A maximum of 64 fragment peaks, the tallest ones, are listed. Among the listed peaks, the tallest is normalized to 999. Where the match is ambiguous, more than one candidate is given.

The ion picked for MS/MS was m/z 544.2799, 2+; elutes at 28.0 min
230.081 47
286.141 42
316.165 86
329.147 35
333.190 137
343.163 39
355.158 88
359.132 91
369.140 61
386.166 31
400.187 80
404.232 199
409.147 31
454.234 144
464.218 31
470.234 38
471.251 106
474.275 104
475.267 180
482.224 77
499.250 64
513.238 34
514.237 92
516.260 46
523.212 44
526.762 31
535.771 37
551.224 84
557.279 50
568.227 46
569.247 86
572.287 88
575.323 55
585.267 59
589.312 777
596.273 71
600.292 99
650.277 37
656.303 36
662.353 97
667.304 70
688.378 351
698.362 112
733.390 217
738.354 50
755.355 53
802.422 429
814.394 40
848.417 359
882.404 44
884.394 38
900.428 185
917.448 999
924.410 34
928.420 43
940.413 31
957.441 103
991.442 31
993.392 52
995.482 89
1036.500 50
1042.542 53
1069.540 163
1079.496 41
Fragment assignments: y2 at 333.190, y3 at 404.232, y4 at 475.267, y5 at 589.312, y6 at 688.378, y7 at 802.422, y8 at 917.448, b3 at 286.141, b4 at 400.187, b5 at 499.250, b8 at 755.355, y2-NH3 at 316.165, y5-NH3 at 572.287, y8-NH3 at 900.428, b5-NH3 at 482.224, b6-NH3 at 596.273, b7-NH3 at 667.304, b8-NH3 at 738.354, b9-NH3 at 924.410, parent-NH3++ at 535.771, int DNV at 329.147, int LDN at 343.163
Hits:
1. GLDNVNAAWK	very high
Elemental formula: C48H74N14O15 | Theoretical neutral mass: 1086.5458 Da | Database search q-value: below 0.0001 | Protein: Chaperone protein DnaK (dnaK, A5FGL1) | Protein positions: 581-590 | Protein's organism: Flavobacterium johnsoniae

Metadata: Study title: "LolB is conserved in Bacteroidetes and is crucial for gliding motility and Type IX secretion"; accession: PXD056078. Sample origin: Flavobacterium johnsoniae. Protease used: trypsin. Instrument = timsTOF Pro.